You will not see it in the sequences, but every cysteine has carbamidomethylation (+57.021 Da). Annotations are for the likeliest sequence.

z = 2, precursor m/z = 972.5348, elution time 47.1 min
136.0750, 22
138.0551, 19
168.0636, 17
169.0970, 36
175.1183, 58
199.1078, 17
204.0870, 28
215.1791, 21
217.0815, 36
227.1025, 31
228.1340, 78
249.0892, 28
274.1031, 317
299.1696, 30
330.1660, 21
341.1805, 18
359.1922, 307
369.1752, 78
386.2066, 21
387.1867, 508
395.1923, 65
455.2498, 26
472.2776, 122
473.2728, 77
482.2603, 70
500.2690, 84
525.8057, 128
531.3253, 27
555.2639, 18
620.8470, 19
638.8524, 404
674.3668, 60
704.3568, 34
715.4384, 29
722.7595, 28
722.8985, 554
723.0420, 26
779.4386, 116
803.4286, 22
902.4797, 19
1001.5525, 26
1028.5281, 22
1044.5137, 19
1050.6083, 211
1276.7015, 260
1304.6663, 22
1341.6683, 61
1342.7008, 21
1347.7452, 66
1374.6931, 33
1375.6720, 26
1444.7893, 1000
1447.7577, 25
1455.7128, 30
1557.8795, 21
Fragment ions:
y1: 175.1183
y5: 531.3253
y7: 715.4384
y10: 1050.6083
y10²⁺: 525.8057
y12: 1276.7015
y12²⁺: 638.8524
y13: 1347.7452
y13²⁺: 674.3668
y14: 1444.7893
y14²⁺: 722.8985
y15: 1557.8795
y15²⁺: 779.4386
b2: 217.0815
b3: 274.1031
b4: 387.1867
b5: 500.2690
b4-H2O: 369.1752
b5-H2O: 482.2603
a4: 359.1922
a5: 472.2776
PA internal: 169.0970
PT internal: 199.1078
PE internal: 227.1025
PAPE internal: 395.1923
Interpretation: SEGLIPAPEPTHAIAATIR
Certainty: secure, 99%
Alternative assignments: -
PTMs: none | Molecular formula: C86H142N24O27 | Mass error: +3.8 ppm | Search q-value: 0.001 | Order not shown by the fragments: S1-E2, P8-E9, P10-H12, A13-I14, A15-I18
Probable co-eluting peptide: VQASIAANTWVVSGSPQTK/2 at m/z 972.52, with b2 228.1340, b3 299.1696, y4 473.2728, y7 704.3568, y8 803.4286, y13 1374.6931

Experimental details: The protein sample was treated with trypsin for digestion. Spectra from Q Exactive HF.